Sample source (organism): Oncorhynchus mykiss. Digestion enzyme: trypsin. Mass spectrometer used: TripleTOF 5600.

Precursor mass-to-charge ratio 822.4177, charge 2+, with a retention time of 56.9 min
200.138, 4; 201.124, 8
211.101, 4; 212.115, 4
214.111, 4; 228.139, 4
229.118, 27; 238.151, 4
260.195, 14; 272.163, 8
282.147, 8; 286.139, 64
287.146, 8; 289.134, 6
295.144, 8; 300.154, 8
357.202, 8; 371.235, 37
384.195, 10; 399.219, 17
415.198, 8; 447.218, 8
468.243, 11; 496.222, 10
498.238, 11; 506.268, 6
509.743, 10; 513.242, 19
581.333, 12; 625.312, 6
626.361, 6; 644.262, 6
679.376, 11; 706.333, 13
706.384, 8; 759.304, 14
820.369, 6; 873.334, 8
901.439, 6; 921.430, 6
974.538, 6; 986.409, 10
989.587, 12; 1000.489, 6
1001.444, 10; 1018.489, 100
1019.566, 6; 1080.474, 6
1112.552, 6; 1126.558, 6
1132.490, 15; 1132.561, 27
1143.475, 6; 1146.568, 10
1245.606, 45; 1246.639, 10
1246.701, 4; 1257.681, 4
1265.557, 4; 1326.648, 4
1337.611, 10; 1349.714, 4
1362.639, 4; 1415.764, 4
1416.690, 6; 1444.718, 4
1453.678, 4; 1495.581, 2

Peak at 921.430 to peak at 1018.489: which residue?
A gap of 97.059 fits proline (P), residue mass 97.053.

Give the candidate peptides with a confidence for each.
VEGIINPTNAEMDLK, probability 99%

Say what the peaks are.
260.195 y2 +LK
506.268 y4 +MD
706.333 y6 +AE
820.369 y7 +N
921.430 y8 +T
1018.489 y9 +P
509.743 y9^2+
1245.606 y11 +IN
229.118 b2 +VE
286.139 b3 +G
399.219 b4 +I
626.361 b6 +IN
1000.489 y9-H2O
1001.444 y9-NH3
706.384 b7-NH3
201.124 a2
300.154 int EGI